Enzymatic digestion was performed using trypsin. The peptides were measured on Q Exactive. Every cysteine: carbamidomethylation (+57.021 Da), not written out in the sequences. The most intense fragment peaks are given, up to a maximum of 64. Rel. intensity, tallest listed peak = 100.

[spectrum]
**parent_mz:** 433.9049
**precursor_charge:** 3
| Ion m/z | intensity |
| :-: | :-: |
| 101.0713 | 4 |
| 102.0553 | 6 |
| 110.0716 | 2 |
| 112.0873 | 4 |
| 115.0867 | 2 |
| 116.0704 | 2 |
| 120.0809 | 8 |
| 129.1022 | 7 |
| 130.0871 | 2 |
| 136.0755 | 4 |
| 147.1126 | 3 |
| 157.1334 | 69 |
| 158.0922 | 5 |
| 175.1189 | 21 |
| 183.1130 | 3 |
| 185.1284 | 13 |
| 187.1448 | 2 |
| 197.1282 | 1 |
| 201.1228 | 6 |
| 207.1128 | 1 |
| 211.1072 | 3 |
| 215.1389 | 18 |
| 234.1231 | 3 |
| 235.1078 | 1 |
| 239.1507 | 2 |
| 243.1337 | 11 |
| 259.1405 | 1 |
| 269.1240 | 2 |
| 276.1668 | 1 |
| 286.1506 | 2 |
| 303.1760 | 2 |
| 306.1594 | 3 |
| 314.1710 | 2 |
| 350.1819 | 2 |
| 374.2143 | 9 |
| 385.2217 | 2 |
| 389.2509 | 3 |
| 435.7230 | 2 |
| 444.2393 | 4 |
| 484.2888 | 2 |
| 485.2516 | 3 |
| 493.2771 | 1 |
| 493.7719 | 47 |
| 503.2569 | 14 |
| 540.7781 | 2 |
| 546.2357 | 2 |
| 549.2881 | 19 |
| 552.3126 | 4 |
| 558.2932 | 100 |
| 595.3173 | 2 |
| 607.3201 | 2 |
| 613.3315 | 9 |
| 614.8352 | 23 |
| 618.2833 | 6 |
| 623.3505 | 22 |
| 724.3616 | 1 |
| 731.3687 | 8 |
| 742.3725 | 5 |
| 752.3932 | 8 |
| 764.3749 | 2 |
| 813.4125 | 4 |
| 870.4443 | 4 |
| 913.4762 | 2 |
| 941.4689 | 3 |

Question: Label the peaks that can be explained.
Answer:
175.1189 y1 +R
303.1760 y2 +Q
374.2143 y3 +A
503.2569 y4 +E
618.2833 y5 +D
731.3687 y6 +L
444.2393 y7++ +R
493.7719 y8++ +V
558.2932 y9++ +E
614.8352 y10++ +L
185.1284 b2 +AL
314.1710 b3 +E
158.0922 y1-NH3
286.1506 y2-NH3
485.2516 y4-H2O
870.4443 y7-NH3
435.7230 y7-NH3++
549.2881 y9-H2O++
552.3126 b5-NH3
276.1668 b5-H2O++
157.1334 a2
215.1389 LE-CO internal
243.1337 LE internal
385.2217 EVR internal
484.2888 VRLD internal
101.0713 immonium Q
102.0553 immonium E
112.0873 immonium R-NH3

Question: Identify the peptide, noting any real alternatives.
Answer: ALEVRLDEAQR, probability 99%

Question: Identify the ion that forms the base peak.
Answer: That's y9++ at m/z 558.2932, in other words the last 9 residues (EVRLDEAQR), charge 2+.

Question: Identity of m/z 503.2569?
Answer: m/z 503.2569 represents y4, namely the last 4 residues (EAQR), charge 1+.